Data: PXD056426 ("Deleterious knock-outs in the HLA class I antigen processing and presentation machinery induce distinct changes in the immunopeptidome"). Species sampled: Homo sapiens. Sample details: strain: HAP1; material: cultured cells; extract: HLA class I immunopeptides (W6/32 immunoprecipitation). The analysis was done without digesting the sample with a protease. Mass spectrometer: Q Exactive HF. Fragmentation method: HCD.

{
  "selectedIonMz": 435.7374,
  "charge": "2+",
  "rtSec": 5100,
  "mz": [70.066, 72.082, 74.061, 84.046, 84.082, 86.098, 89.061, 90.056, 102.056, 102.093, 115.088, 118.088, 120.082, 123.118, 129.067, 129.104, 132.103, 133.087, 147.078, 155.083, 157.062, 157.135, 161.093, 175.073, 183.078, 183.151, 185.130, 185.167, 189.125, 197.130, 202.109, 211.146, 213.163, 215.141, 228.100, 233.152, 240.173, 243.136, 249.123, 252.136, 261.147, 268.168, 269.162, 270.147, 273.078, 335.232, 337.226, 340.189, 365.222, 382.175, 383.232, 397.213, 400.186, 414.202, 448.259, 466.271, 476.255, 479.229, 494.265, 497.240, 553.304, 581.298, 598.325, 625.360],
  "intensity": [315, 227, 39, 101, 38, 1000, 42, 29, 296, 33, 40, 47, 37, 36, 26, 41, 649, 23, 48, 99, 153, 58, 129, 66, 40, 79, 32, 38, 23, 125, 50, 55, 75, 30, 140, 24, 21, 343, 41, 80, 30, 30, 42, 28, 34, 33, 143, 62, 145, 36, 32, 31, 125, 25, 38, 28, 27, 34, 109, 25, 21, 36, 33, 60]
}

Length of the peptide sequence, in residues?
Number of residues: 9.

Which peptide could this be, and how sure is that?
SSAPGPLEL
Certainty: 0.99

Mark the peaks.
132.103 -> y1; 261.147 -> y2; 625.360 -> y6; 175.073 -> b2; 400.186 -> b5; 497.240 -> b6; 243.136 -> y2-H2O; 157.062 -> b2-H2O; 228.100 -> b3-H2O; 382.175 -> b5-H2O; 479.229 -> b6-H2O; 147.078 -> a2; 155.083 -> PG internal; 183.151 -> PL-CO internal; 211.146 -> PL internal; 252.136 -> PGP internal; 268.168 -> GPL internal; 340.189 -> PLE internal; 365.222 -> PGPL internal; 397.213 -> GPLE internal; 494.265 -> PGPLE internal; 70.066 -> Imm-P; 84.046 -> Imm-E-H2O; 86.098 -> Imm-L/I; 102.056 -> Imm-E